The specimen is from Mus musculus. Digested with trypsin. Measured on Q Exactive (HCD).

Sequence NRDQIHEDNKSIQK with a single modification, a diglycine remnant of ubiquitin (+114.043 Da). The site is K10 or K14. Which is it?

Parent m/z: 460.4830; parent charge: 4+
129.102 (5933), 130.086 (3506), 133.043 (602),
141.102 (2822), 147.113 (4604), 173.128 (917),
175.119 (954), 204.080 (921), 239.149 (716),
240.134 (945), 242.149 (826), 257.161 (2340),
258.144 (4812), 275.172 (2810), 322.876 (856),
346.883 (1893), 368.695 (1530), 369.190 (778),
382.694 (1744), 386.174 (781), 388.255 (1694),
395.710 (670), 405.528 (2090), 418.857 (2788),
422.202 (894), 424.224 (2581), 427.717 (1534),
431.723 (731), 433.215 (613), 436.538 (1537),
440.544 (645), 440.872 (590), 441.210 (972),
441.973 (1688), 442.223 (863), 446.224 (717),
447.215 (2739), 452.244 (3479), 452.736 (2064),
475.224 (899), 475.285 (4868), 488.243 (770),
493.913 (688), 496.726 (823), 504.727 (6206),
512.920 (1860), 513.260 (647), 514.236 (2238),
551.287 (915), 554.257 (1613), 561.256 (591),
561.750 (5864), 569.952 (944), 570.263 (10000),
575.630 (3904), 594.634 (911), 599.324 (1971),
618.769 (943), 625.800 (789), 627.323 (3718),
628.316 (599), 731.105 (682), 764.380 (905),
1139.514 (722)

The site turns out to be K10: NRDQIHEDNK[+114.0429]SIQK. What is seen for y1 at 147.113, y2 at 275.172 and y4 at 475.285 fits K10 and does not fit K14.

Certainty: secure, 99%
Ions assigned: y1-H2O at 129.102 | y1-NH3 at 130.086 | y1 at 147.113 | int QI at 242.149 | y2-H2O at 257.161 | y2-NH3 at 258.144 | y2 at 275.172 | b6++ at 382.694 | b3 at 386.174 | y3 at 388.255 | b7++ at 447.215 | y4 at 475.285 | b8++ at 504.727 | b4 at 514.236 | b9++ at 561.750 | y13+++ at 575.630 | a5 at 599.324 | b5 at 627.323 | b6 at 764.380